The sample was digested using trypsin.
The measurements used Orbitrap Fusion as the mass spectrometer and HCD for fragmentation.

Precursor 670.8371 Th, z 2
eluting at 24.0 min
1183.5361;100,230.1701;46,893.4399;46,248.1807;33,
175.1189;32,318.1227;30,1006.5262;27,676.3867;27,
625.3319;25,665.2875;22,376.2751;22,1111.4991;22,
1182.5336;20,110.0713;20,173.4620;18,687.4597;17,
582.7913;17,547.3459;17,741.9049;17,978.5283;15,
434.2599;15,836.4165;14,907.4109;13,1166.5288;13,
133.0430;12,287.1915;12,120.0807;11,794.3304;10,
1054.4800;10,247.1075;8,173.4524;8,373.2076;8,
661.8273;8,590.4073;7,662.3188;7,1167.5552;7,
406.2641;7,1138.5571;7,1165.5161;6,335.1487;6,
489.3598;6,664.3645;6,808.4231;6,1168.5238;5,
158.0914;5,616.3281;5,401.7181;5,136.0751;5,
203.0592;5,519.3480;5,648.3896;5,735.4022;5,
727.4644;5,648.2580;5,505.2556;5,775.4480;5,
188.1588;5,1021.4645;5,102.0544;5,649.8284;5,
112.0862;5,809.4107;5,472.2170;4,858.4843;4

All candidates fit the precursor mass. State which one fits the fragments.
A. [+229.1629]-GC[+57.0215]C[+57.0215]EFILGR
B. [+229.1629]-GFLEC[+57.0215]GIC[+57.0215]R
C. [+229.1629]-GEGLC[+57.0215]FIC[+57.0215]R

Result: B, [+229.1629]-GFLEC[+57.0215]GIC[+57.0215]R. Matched fragment ions of the b and y series: 3 for A, 14 for B and 6 for C.

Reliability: confident
Assigned peaks:
Imm-E 102.0544
Imm-R-NH3 112.0862
Imm-F 120.0807
Imm-C(cam) 133.0430
y1-NH3 158.0914
y1 175.1189
intact tag 230.1701
b1 287.1915
y2-NH3 318.1227
y2 335.1487
a2 406.2641
b2 434.2599
y4 505.2556
a3 519.3480
b3 547.3459
y5-NH3 648.2580
a4 648.3896
p-H2O(2+) 661.8273
p-NH3(2+) 662.3188
y5 665.2875
b4 676.3867
y6 794.3304
a5 808.4231
b5 836.4165
b6 893.4399
y7 907.4109
a7 978.5283
b7 1006.5262
y8 1054.4800